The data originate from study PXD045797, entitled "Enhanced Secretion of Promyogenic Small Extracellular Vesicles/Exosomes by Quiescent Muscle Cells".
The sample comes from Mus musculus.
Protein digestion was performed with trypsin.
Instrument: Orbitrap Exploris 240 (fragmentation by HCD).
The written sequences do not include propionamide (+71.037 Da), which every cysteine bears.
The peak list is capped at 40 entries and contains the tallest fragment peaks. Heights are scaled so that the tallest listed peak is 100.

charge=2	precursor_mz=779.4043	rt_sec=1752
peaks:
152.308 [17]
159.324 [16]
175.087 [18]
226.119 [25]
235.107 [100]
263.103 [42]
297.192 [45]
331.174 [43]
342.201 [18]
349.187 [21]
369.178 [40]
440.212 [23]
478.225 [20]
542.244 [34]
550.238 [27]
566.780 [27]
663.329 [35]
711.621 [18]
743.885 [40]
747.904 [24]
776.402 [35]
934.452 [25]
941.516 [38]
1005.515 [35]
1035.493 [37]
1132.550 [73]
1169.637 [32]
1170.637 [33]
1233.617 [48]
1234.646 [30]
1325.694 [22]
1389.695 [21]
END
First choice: APGVDLTQLLNNM[+15.9949]R - near certain, 99%
Precursor error: -2.6 ppm
Intensity explained: 34%
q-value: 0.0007
Neutral mass: 1556.794 Da
Order not shown by the fragments: T7-Q8, N11-R14
Ion assignments: 550.238: y4 | 663.329: y5 +L | 776.402: y6 +L | 1005.515: y8 +TQ | 1233.617: y10 +DL | 1389.695: y12 +GV | 743.885: y13++ +P | 226.119: b3 +APG | 440.212: b5 +VD | 941.516: y8-CH4SO | 369.178: int. PGVD